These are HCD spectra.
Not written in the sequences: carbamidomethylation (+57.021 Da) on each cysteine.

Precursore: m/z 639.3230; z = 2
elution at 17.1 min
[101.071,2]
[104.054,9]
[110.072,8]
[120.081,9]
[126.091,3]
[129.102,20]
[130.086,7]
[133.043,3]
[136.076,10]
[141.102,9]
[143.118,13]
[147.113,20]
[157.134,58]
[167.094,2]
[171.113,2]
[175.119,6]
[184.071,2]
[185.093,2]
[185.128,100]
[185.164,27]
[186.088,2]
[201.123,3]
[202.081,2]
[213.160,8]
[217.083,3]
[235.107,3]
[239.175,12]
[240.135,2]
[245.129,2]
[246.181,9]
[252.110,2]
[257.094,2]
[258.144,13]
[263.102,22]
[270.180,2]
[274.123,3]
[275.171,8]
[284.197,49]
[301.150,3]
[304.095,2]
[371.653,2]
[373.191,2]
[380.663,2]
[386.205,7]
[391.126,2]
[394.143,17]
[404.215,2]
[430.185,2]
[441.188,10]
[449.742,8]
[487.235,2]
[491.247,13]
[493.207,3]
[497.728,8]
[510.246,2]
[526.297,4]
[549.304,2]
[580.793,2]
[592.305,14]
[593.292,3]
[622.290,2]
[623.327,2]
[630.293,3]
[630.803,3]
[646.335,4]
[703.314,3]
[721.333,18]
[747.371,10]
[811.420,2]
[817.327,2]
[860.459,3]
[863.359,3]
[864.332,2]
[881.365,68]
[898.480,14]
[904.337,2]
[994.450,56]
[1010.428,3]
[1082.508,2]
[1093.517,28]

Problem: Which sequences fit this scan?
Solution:
  ALVICETSEQK (firm, 99%)

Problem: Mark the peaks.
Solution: immonium Q 101.071, y1-H2O 129.102, y1-NH3 130.086, immonium C(cam) 133.043, y1 147.113, a2 157.134, b2 185.128, internal-LV-CO 185.164, internal-LV 213.160, internal-SE 217.083, y2-NH3 258.144, internal-IC 274.123, y2 275.171, b3 284.197, internal-VIC 373.191, y3-H2O 386.205, internal-CET 391.126, y3 404.215, y7^2+ 441.188, y4 491.247, y8^2+ 497.728, prec-NH3^2+ 630.803, y6 721.333, y7-H2O 863.359, y7-NH3 864.332, y7 881.365, y8 994.450, y9 1093.517

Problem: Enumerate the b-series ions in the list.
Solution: b2 and b3.

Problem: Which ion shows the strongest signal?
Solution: The ion at m/z 185.128 is b2, corresponding to the first 2 residues (AL), charge 1+.

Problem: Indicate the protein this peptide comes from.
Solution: Elongation factor Ts, mitochondrial (TSFM, P43897), residues 236 to 246.